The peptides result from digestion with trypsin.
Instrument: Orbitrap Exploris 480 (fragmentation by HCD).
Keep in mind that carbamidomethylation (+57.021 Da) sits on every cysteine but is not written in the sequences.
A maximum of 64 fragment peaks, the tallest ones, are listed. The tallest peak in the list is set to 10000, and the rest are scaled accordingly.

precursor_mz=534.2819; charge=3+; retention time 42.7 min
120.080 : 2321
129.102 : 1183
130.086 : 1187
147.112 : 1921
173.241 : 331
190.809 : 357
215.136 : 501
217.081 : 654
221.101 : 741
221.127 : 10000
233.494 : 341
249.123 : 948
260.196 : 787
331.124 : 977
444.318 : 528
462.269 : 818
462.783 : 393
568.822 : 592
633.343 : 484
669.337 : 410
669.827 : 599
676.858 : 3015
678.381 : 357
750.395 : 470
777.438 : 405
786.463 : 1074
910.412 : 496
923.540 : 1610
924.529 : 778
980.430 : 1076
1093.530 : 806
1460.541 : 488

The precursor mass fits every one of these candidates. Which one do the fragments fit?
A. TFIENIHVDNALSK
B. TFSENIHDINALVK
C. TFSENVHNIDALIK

C, peptide TFSENVHNIDALIK. Matched b and y ions by option: 4 for A, 6 for B and 11 for C.

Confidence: 0.99
Marked peaks: 120.08: imm F | 129.10: y1-H2O | 130.09: y1-NH3 | 147.11: y1 | 217.08: int. SE | 221.13: a2 | 249.12: b2 | 260.20: y2 | 331.12: int. SEN | 444.32: y4 | 462.27: y8(2+) | 568.82: y10(2+) | 633.34: y11(2+) | 676.86: y12(2+) | 750.40: y13(2+) | 786.46: y7 | 923.54: y8